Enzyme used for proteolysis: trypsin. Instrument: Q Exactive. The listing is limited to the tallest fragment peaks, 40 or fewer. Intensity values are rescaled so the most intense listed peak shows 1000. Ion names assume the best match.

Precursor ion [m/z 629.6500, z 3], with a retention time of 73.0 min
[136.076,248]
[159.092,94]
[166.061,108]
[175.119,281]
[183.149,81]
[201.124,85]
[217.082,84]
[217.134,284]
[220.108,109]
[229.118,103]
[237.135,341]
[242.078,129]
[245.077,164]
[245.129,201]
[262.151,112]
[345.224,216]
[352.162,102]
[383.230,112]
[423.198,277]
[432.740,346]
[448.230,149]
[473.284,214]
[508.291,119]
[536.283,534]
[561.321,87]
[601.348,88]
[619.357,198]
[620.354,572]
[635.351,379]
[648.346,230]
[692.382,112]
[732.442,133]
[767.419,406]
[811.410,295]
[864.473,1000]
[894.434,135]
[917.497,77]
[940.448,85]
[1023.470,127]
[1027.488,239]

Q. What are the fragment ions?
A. 175.12 is y1, 217.08 is int(DE-28), 217.13 is int(PF-28), 237.14 is b2, 245.08 is int(DE), 245.13 is int(PF), 345.22 is y3, 352.16 is b3, 423.20 is b4, 432.74 is y7(2+), 473.28 is y4, 508.29 is a5, 536.28 is b5, 620.35 is y5, 635.35 is b6, 767.42 is y6, 864.47 is y7, 894.43 is b9, 1023.47 is b10

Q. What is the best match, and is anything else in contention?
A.
- VHDALVGSDEPFFQGLR [0.99]
Probably mixed in: VHPITALQSEYSLWSR, 3+, precursor 629.66. Ions: 262.15 is y2, 448.23 is y3, 619.36 is b6, 648.35 is y5, 732.44 is b7, 811.41 is y6, 940.45 is y7, 1027.49 is y8